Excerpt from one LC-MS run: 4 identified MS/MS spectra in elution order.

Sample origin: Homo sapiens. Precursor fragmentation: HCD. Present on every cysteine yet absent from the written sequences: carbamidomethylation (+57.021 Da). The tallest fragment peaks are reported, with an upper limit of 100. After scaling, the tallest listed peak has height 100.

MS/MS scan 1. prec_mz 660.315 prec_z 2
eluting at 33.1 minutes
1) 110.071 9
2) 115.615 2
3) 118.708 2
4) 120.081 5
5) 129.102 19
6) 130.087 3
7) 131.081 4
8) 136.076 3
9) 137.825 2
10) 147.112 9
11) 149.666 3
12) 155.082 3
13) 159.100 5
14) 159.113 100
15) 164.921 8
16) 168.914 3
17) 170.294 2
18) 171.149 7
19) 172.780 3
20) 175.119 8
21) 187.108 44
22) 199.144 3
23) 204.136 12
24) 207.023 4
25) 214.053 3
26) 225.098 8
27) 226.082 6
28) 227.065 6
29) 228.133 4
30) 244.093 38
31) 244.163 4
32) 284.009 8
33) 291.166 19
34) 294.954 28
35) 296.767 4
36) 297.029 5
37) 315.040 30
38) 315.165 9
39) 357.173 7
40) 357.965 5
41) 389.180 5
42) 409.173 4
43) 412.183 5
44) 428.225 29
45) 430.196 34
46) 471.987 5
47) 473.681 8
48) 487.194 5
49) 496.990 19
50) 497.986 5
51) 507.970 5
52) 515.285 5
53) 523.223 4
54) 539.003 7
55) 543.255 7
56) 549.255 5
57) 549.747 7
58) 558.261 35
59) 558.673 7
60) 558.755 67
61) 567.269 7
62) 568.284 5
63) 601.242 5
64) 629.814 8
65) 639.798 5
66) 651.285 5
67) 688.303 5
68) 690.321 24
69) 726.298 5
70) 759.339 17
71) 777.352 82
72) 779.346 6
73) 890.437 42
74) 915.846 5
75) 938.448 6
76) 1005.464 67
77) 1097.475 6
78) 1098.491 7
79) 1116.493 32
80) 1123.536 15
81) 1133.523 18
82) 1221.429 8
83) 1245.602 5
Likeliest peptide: SVQDISFDHSGK
Conf.: near certain
Chemical formula: C56H86N16O21
Bonds covered: 10 of 11
Protein match: Platelet-activating factor acetylhydrolase IB subunit beta (PAFAH1B1, P43034)
Residues: 152-163
Observed mass: 1318.615 Da
Labelled peaks: 110.07 is immonium H; 120.08 is immonium F; 129.10 is y1-H2O+; 130.09 is y1-NH3+; 147.11 is y1+; 159.11 is a2+; 187.11 is b2+; 204.14 is y2+; 225.10 is int. HS; 228.13 is int. VQ; 244.09 is int. QD; 291.17 is y3+; 315.17 is b3+; 389.18 is y7++; 412.18 is b4-H2O+; 428.23 is y4+; 430.20 is b4+; 487.19 is int. SFDH; 543.26 is y5+; 549.75 is b10-H2O++; 558.26 is y10-H2O++; 558.76 is b10++; 567.27 is y10++; 690.32 is y6+; 759.34 is y7-H2O+; 777.35 is y7+; 890.44 is y8+; 1005.46 is y9+; 1098.49 is b10-H2O+; 1116.49 is b10+; 1133.52 is y10+

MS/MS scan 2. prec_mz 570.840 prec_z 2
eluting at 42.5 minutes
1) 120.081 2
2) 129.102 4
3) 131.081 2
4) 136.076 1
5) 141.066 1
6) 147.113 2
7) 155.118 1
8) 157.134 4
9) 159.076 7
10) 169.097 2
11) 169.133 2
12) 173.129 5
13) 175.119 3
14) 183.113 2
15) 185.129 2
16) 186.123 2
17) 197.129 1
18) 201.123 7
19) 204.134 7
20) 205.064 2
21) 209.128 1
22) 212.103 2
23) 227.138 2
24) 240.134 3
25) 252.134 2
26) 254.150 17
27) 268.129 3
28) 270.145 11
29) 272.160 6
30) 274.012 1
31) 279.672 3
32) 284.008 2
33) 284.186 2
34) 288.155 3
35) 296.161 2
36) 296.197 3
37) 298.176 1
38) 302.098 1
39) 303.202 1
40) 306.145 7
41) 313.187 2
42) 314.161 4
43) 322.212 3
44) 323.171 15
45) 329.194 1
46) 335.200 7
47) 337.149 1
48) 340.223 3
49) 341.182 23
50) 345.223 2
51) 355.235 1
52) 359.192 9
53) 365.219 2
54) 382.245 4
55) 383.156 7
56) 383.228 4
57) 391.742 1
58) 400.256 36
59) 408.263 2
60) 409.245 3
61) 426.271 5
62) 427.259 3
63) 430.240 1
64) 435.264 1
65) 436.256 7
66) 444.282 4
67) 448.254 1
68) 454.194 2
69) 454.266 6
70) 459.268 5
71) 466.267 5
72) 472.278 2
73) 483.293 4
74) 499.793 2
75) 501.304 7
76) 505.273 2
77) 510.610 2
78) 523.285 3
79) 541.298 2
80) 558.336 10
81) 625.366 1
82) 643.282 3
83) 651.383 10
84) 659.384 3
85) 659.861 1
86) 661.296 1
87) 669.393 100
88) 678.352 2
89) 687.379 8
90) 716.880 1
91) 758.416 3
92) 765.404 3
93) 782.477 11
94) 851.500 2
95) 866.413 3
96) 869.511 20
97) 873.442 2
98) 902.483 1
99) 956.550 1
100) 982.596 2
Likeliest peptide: ASLSLPATPVGK
Conf.: very likely
Chemical formula: C51H89N13O16
Bonds covered: 9 of 11
Protein match: Nuclear distribution protein nudE-like 1 (NDEL1, Q9GZM8)
Residues: 212-223
Observed mass: 1139.665 Da
Labelled peaks: 129.10 is y1-H2O+; 131.08 is a2+; 141.07 is b2-H2O+; 147.11 is y1+; 159.08 is b2+; 169.10 is int. PA; 169.13 is int. PV-CO; 173.13 is int. SL-CO; 183.11 is int. SL-H2O; 186.12 is y2-H2O+; 197.13 is int. PV; 201.12 is int. SL; 204.13 is y2+; 252.13 is int. PAT-H2O; 254.15 is b3-H2O+; 270.15 is int. PAT; 272.16 is b3+; 288.16 is int. SLS; 298.18 is int. SLP; 303.20 is y3+; 335.20 is y7++; 341.18 is b4-H2O+; 359.19 is b4+; 382.25 is y4-H2O+; 383.23 is y4-NH3+; 391.74 is y8++; 400.26 is y4+; 444.28 is a5+; 454.27 is b5-H2O+; 466.27 is int. PATPV; 472.28 is b5+; 483.29 is y5-H2O+; 501.30 is y5+; 523.29 is int. PATPVG; 651.38 is y7-H2O+; 669.39 is y7+; 782.48 is y8+; 851.50 is y9-H2O+; 869.51 is y9+; 982.60 is y10+

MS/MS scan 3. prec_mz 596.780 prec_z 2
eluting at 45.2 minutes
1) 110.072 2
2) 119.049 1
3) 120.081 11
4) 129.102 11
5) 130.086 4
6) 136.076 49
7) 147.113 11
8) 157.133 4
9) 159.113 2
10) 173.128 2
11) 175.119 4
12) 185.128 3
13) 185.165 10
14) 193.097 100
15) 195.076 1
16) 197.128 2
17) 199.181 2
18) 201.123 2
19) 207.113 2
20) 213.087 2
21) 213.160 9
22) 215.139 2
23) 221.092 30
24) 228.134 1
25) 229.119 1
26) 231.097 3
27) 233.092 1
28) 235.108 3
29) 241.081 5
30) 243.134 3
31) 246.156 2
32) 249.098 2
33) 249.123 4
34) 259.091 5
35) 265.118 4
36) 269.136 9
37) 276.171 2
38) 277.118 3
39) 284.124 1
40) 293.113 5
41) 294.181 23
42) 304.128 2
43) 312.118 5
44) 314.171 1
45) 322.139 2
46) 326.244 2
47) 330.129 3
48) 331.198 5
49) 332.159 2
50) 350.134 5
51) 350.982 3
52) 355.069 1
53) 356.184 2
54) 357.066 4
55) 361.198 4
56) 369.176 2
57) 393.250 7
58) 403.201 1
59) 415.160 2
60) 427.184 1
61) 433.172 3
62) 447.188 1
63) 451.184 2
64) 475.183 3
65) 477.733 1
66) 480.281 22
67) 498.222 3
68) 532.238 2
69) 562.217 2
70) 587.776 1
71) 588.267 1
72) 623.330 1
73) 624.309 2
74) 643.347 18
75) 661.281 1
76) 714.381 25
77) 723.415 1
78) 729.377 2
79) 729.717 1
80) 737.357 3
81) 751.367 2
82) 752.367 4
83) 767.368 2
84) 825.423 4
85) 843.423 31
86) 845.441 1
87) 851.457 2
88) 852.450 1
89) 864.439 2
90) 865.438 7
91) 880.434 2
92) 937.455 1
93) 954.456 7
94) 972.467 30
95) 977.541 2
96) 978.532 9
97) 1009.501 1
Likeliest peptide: GYEEAYSVFK
Conf.: near certain
Chemical formula: C56H77N11O18
Bonds covered: 8 of 9
Protein match: Platelet-activating factor acetylhydrolase IB subunit beta (PAFAH1B1, P43034)
Residues: 23-32
Observed mass: 1191.545 Da
Labelled peaks: 120.08 is immonium F; 129.10 is y1-H2O+; 130.09 is y1-NH3+; 136.08 is immonium Y; 147.11 is y1+; 193.10 is a2+; 207.11 is int. AY-CO; 221.09 is b2+; 231.10 is int. EE-CO; 235.11 is int. AY; 241.08 is int. EE-H2O; 259.09 is int. EE; 265.12 is int. YE-CO; 276.17 is y2-H2O+; 293.11 is int. YE; 294.18 is y2+; 312.12 is int. EEA-H2O; 322.14 is a3+; 330.13 is int. EEA; 350.13 is b3+; 393.25 is y3+; 451.18 is int. EAYS; 477.73 is y8-H2O++; 480.28 is y4+; 587.78 is parent-H2O++; 588.27 is parent-NH3++; 643.35 is y5+; 714.38 is y6+; 843.42 is y7+; 954.46 is y8-H2O+; 972.47 is y8+

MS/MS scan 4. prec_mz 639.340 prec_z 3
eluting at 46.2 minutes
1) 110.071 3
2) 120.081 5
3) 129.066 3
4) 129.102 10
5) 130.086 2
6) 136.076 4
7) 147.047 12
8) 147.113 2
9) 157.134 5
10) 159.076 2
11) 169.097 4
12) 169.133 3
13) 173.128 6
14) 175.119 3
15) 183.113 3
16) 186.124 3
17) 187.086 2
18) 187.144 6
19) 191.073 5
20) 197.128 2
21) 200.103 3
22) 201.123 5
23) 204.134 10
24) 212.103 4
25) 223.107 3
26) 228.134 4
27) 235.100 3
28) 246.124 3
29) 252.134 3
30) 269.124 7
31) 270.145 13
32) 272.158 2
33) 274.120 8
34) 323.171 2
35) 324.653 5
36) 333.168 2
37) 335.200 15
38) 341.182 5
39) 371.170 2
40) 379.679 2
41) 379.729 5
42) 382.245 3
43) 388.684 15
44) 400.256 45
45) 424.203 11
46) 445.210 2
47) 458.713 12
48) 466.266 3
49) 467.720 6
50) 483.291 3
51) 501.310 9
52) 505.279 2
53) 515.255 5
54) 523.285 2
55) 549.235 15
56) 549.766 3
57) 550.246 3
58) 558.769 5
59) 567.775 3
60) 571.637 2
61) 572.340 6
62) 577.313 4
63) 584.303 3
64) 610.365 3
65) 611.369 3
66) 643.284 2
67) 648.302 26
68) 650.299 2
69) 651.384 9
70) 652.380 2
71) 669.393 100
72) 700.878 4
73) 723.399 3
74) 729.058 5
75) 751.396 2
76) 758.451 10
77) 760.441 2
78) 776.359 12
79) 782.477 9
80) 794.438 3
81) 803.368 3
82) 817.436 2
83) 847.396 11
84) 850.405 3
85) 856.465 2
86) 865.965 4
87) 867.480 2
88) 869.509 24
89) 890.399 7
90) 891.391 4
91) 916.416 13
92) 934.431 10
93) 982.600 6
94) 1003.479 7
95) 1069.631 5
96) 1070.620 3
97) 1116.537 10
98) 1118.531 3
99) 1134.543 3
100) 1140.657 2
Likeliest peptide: KM[Oxidation]DSAVQASLSLPATPVGK
Conf.: very likely
Chemical formula: C82H142N22O28S
Bonds covered: 12 of 18
Protein match: Nuclear distribution protein nudE-like 1 (NDEL1, Q9GZM8)
Residues: 205-223
Observed mass: 1914.998 Da
Labelled peaks: 129.10 is y1-H2O+; 130.09 is y1-NH3+; 147.11 is y1+; 159.08 is int. SA; 169.10 is int. PA; 169.13 is int. PV-CO; 173.13 is int. SL-CO; 183.11 is int. SL-H2O; 186.12 is y2-H2O+; 197.13 is int. PV; 200.10 is int. QA; 201.12 is int. SL; 204.13 is y2+; 228.13 is int. VQ; 252.13 is int. PAT-H2O; 270.15 is int. PAT; 324.65 is b6++; 335.20 is y7++; 379.68 is b7-H2O++; 382.25 is y4-H2O+; 388.68 is b7++; 400.26 is y4+; 424.20 is b8++; 458.71 is b9-H2O++; 466.27 is int. PATPV; 467.72 is b9++; 483.29 is y5-H2O+; 515.26 is b10-H2O++; 523.29 is int. PATPVG; 549.24 is b5+; 558.77 is b11-H2O++; 567.78 is b11++; 572.34 is y6+; 584.30 is b6-CH4SO+; 648.30 is b6+; 651.38 is y7-H2O+; 669.39 is y7+; 776.36 is b7+; 782.48 is y8+; 847.40 is b8+; 869.51 is y9+; 916.42 is b9-H2O+; 934.43 is b9+; 982.60 is y10+; 1069.63 is y11+; 1116.54 is b11-H2O+; 1134.54 is b11+; 1140.66 is y12+